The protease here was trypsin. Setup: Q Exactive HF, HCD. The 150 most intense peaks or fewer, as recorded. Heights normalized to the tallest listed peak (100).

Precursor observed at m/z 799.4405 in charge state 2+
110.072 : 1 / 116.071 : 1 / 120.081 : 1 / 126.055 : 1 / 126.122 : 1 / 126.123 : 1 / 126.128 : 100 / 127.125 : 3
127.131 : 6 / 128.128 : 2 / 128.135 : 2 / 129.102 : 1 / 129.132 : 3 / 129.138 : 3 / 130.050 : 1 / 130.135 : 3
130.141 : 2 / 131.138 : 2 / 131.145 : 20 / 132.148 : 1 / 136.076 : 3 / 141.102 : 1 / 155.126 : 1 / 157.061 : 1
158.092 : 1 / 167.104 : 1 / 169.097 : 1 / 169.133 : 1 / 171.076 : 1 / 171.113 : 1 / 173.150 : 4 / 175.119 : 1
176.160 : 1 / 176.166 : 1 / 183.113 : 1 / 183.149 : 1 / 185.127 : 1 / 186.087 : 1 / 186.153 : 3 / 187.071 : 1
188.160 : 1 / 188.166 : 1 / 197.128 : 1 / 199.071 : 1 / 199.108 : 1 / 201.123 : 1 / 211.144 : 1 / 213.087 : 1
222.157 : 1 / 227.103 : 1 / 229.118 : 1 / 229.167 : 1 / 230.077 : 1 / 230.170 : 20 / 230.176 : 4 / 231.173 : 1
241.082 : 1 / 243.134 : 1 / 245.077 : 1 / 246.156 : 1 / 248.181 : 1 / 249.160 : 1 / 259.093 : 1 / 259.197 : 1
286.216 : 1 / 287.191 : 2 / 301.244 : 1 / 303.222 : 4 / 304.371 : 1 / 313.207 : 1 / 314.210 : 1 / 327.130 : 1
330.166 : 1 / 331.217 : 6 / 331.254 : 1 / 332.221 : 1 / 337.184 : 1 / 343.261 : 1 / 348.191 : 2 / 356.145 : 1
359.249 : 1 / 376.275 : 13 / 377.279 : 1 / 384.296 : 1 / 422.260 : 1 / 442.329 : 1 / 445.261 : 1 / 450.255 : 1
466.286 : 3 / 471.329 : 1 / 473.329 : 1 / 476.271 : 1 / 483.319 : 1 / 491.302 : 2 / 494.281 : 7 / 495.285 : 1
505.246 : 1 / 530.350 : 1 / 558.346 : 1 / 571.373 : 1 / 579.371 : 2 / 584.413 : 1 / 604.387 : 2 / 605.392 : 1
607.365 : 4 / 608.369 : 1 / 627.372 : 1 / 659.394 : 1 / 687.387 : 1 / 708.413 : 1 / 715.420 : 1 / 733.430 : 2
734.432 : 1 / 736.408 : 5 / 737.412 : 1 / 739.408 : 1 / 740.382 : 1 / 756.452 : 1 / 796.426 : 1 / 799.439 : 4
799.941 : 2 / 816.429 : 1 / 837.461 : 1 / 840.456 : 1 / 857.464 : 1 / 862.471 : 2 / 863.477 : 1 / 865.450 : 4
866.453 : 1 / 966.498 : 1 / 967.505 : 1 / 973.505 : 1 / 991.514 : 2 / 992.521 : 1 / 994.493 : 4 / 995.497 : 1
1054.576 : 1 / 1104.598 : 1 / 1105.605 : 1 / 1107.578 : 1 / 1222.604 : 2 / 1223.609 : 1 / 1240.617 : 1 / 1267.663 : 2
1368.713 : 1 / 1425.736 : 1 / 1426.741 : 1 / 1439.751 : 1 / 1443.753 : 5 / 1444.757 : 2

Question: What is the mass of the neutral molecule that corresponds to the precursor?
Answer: It comes to 1596.866 Da, via (m/z − 1.00728) × 2.

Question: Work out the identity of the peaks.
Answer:
376.275	y1
491.302	y2
604.387	y3
733.430	y4
862.471	y5
991.514	y6
1104.598	y7
1267.663	y8
331.217	b1
494.281	b2
607.365	b3
736.408	b4
865.450	b5
994.493	b6
1107.578	b7
1222.604	b8
359.249	y1-NH3
715.420	y4-H2O
973.505	y6-H2O
476.271	b2-H2O
303.222	a1
466.286	a2
579.371	a3
708.413	a4
966.498	a6
799.439	precursor(2+)
201.123	internal LD-CO
229.118	internal LD
241.082	internal EE-H2O
243.134	internal LE
259.093	internal EE
136.076	Imm-Y
230.170	intact tag
126.122	tag reporter
126.123	tag reporter
126.128	tag reporter
127.125	tag reporter
127.131	tag reporter
128.128	tag reporter
128.135	tag reporter
129.132	tag reporter
129.138	tag reporter
130.135	tag reporter
130.141	tag reporter
131.138	tag reporter
131.145	tag reporter
132.148	tag reporter M+1
231.173	intact tag M+1
332.221	b1 M+1
377.279	y1 M+1
495.285	b2 M+1
605.392	y3 M+1
608.369	b3 M+1
734.432	y4 M+1
737.412	b4 M+1
799.941	precursor(2+) M+1
863.477	y5 M+1
866.453	b5 M+1
967.505	a6 M+1
992.521	y6 M+1
995.497	b6 M+1
1105.605	y7 M+1
1223.609	b8 M+1

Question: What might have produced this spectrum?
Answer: [TMT6plex]-TYLEEELDK[TMT6plex] - almost certain, 99%

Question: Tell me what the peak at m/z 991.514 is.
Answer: m/z 991.514 is due to y6, that is, the last 6 residues (EEELDK), charge 1+.

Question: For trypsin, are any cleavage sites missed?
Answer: Zero.

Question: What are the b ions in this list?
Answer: b1, b2, b3, b4, b5, b6, b7 and b8.